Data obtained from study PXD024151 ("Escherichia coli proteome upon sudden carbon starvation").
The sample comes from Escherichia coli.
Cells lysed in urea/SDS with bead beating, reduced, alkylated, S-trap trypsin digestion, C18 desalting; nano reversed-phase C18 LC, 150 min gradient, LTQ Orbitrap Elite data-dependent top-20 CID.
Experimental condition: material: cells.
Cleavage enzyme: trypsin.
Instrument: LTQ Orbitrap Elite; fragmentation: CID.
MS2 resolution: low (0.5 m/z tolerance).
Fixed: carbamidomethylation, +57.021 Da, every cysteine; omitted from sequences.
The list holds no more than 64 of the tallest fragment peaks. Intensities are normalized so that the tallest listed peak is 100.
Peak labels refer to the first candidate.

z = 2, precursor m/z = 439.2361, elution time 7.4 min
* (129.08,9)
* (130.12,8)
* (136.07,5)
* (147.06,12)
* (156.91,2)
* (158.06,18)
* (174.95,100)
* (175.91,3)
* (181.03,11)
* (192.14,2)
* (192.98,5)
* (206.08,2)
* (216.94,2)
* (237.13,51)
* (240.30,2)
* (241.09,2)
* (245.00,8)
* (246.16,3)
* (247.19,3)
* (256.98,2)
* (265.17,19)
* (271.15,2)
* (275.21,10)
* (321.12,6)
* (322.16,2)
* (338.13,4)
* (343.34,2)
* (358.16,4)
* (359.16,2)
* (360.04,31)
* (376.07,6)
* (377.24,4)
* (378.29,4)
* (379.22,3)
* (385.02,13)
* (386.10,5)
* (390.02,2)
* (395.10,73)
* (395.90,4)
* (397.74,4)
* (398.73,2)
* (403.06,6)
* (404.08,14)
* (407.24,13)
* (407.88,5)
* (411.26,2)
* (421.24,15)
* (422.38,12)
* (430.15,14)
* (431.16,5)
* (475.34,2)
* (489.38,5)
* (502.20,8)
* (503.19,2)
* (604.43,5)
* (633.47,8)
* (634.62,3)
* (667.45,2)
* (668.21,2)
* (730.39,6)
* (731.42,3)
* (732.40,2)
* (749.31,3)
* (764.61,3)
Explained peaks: 147.06 = y1, 275.21 = y2, 502.20 = y4, 730.39 = y6, 245.00 = b2, 376.07 = b3, 129.08 = y1-H2O, 358.16 = b3-H2O, 430.15 = precursor-H2O++, 503.19 = y4 iso1
Rank 1: M(+15.99)PMVQKK
Est. probability: 90%
Modifications: oxidation on M1
Elemental formula: C37H68N10O10S2
Calculated mass: 876.4561 Da
Precursor mass error: +1.7 ppm
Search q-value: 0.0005
Neutral mass: 876.458 Da
Stretches of unproven order: V4-Q5